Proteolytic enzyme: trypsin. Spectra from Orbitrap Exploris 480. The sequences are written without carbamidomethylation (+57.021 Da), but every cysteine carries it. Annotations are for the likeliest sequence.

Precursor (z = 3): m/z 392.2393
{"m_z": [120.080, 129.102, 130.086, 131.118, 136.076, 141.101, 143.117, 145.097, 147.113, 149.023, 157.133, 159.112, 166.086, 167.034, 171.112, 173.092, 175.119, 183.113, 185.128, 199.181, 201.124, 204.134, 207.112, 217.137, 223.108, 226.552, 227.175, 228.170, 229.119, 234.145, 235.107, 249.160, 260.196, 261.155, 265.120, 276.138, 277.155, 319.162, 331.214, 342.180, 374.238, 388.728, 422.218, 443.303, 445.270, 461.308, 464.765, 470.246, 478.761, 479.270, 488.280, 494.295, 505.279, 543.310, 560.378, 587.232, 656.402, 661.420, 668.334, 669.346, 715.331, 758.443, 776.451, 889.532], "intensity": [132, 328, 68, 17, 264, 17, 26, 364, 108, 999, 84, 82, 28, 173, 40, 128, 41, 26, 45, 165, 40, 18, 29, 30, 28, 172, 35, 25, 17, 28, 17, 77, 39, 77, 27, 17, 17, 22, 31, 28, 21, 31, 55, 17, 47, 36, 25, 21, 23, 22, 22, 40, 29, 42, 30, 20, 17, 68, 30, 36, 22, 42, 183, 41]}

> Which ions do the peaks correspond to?
y1 +K 147.113, y2 +S 234.145, y4 +KV 461.308, y5 +V 560.378, y6 +T 661.420, y6++ 331.214, y7 +D 776.451, y7++ 388.728, y8 +I 889.532, y8++ 445.270, b2 +TA 173.092, y1-H2O 129.102, y1-NH3 130.086, y7-H2O 758.443, a2 145.097

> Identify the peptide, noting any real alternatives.
TALIDTVKVSK
Certainty: 0.99
Runners-up: none

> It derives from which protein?
FprA family A-type flavoprotein (CBS1_09745, A0ABX5QU41), residues 46 to 56.

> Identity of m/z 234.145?
m/z 234.145 represents y2, namely the last 2 residues (SK), charge 1+.

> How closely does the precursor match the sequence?
Using the theoretical m/z of 392.2396, one obtains an error of -0.7 ppm.

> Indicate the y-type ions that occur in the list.
y1, y2, y4, y5, y6, y7 and y8.